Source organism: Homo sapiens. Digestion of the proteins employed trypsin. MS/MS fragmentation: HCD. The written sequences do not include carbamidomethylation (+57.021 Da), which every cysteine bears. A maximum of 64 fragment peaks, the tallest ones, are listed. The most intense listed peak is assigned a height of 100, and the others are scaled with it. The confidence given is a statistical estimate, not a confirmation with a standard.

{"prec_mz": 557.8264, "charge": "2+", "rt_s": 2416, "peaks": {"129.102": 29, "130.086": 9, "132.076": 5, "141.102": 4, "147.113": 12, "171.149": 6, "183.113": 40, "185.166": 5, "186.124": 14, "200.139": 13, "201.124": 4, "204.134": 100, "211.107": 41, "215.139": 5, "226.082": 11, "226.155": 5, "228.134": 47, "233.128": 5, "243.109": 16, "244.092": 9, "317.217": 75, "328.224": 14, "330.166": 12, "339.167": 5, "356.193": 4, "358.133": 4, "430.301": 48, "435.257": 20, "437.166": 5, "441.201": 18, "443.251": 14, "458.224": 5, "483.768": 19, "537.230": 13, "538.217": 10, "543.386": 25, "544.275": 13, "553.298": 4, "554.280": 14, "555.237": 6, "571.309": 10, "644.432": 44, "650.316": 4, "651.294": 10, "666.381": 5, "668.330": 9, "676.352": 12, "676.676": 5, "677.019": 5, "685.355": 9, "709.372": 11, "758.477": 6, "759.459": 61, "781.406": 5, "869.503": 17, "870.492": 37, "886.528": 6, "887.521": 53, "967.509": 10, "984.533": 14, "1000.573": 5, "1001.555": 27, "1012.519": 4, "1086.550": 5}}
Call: LNQN(deam)TLLLGK
ID confidence: 0.98
Next best: -
PTMs: deamidation on N4; Matched intensity: 74%; Bond coverage: 9 of 9; Species: Homo sapiens; Observed mass: 1113.638 Da; Order not shown by the fragments: none
Ions assigned:
147.113,y1 +K
204.134,y2 +G
317.217,y3 +L
430.301,y4 +L
543.386,y5 +L
644.432,y6 +T
759.459,y7 +N(deam)
887.521,y8 +Q
1001.555,y9 +N
228.134,b2 +LN
356.193,b3 +Q
685.355,b6 +N(deam)TL
129.102,y1-H2O
130.086,y1-NH3
186.124,y2-H2O
869.503,y8-H2O
870.492,y8-NH3
435.257,y8-H2O++
984.533,y9-NH3
211.107,b2-NH3
339.167,b3-NH3
555.237,b5-NH3
668.330,b6-NH3
781.406,b7-NH3
200.139,a2
215.139,internal TL
243.109,internal NQ
244.092,internal QN(deam)
328.224,internal TLL
330.166,internal N(deam)TL
358.133,internal NQN(deam)
443.251,internal N(deam)TLL
458.224,internal QN(deam)TL